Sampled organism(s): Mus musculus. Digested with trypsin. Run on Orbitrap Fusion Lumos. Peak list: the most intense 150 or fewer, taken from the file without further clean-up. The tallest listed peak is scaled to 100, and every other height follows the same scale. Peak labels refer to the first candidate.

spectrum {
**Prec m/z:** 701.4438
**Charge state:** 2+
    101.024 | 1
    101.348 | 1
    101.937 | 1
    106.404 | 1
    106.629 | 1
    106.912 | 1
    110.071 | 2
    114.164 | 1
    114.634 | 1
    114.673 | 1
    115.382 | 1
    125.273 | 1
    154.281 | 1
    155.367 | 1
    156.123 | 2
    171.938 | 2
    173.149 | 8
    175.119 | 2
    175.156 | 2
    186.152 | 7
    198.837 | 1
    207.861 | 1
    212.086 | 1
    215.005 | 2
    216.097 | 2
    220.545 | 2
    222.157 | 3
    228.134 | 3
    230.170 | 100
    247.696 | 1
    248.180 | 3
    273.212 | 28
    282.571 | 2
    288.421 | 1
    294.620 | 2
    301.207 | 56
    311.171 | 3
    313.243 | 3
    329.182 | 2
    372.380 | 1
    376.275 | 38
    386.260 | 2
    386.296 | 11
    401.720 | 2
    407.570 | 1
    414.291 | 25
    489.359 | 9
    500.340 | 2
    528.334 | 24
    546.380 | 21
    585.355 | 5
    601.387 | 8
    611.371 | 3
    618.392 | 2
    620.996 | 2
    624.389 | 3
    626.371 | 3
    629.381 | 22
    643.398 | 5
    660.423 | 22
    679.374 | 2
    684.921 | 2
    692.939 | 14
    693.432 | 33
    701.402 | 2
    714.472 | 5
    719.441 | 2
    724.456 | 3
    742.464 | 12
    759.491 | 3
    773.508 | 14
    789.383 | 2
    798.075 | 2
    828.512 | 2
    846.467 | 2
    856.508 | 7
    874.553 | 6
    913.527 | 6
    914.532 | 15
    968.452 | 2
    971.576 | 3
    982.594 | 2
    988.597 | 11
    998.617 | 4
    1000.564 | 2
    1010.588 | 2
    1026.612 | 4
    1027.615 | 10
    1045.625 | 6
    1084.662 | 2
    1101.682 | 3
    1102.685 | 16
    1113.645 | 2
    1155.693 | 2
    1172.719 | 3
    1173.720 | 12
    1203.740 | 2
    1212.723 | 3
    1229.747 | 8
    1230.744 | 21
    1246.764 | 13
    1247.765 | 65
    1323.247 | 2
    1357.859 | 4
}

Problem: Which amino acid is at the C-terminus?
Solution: The residue is lysine (K).

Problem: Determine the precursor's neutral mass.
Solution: The calculation (m/z − 1.00728) × 2 returns 1400.873 Da.

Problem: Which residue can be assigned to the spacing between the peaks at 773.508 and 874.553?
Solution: Observed 101.045, residue mass 101.048, matched to threonine (T).

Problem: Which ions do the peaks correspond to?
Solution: 216.097 = internal-NT; 228.134 = internal-IN; 230.170 = cleaved tag; 273.212 = a_1; 301.207 = b_1; 311.171 = internal-INT-H2O; 329.182 = internal-INT; 376.275 = y_1; 386.296 = a_2; 414.291 = b_2; 489.359 = y_2; 500.340 = a_3; 528.334 = b_3; 546.380 = y_3; 601.387 = a_4; 611.371 = b_4-H2O; 629.381 = b_4; 643.398 = y_4-NH3; 660.423 = y_4; 714.472 = a_5; 724.456 = b_5-H2O; 742.464 = b_5; 773.508 = y_5; 828.512 = a_6; 856.508 = b_6; 874.553 = y_6; 913.527 = b_7; 971.576 = y_7-NH3; 988.597 = y_7; 998.617 = a_8; 1026.612 = b_8; 1084.662 = y_8-NH3; 1101.682 = y_8

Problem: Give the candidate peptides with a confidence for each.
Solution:
#1 [TMT6plex]-AINTLNGLK[TMT6plex]: 0.99

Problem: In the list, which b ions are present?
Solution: b1, b2, b3, b4, b5, b6, b7 and b8.

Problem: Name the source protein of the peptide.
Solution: ELAV-like protein 3 (Elavl3, Q60900), residues 96 to 104.

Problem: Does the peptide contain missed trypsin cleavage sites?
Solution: Missed cleavages: none.